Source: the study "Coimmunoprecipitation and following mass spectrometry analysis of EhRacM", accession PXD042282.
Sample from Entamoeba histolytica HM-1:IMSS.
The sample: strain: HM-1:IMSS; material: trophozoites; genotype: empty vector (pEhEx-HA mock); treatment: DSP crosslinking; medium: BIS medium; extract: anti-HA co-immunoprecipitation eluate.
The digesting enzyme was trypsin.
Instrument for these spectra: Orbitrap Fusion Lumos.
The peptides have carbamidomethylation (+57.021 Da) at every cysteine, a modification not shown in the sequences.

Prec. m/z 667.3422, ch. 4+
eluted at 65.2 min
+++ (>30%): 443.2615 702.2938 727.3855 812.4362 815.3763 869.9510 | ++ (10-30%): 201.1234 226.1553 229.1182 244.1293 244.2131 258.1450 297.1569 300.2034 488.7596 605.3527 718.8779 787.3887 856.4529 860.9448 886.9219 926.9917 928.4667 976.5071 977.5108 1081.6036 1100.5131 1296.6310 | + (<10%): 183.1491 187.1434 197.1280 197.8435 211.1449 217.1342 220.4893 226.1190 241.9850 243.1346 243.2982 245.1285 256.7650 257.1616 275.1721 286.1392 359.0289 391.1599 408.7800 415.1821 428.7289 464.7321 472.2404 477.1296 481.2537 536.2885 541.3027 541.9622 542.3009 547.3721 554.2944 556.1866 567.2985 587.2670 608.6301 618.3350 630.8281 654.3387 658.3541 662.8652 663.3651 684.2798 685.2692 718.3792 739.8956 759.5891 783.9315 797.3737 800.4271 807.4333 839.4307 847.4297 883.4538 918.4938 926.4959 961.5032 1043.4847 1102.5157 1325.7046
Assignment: KDDLDDLLDGLEDKPKPTSQPAQK
P(correct): 99%
Chemical formula: C114H188N30O43
Theoretical neutral mass: 2665.3447 Da
Backbone bonds with an ion: 16 of 23
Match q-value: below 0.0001
Protein match: LIM zinc finger domain containing protein (EHI_022960, C4LUK9)
Protein positions: 149-172
Order not fixed by the main ion series: K1-D2, D3-L4, P15-K16, P17-T18, S19-Q20, P21-A22, Q23-K24
Fragment annotation:
| m/z | ion |
|---|---|
| 275.1721 | y2 +QK |
| 443.2615 | y4 +PA |
| 658.3541 | y6 +SQ |
| 856.4529 | y8 +PT |
| 428.7289 | y8++ |
| 1081.6036 | y10 +PK |
| 541.3027 | y10++ |
| 605.3527 | y11++ +K |
| 662.8652 | y12++ +D |
| 727.3855 | y13++ +E |
| 783.9315 | y14++ +L |
| 812.4362 | y15++ +G |
| 541.9622 | y15+++ |
| 869.9510 | y16++ +D |
| 926.4959 | y17++ +L |
| 244.1293 | b2 +KD |
| 472.2404 | b4 +DL |
| 587.2670 | b5 +D |
| 702.2938 | b6 +D |
| 815.3763 | b7 +L |
| 928.4667 | b8 +L |
| 464.7321 | b8++ |
| 1043.4847 | b9 +D |
| 1100.5131 | b10 +G |
| 257.1616 | y2-H2O |
| 258.1450 | y2-NH3 |
| 554.2944 | y5-NH3 |
| 839.4307 | y8-NH3 |
| 718.3792 | y13-H2O++ |
| 718.8779 | y13-NH3++ |
| 860.9448 | y16-H2O++ |
| 226.1190 | b2-H2O |
| 684.2798 | b6-H2O |
| 685.2692 | b6-NH3 |
| 797.3737 | b7-H2O |
| 787.3887 | a7 |
| 201.1234 | internal DL-CO |
| 226.1553 | internal KP |
| 229.1182 | internal DL |
| 243.1346 | internal LE |
| 286.1392 | internal LDG |
| 297.1569 | internal QPA |
| 415.1821 | internal DGLE |
| 542.3009 | y15+++ 13C |
| 663.3651 | y12++ 13C |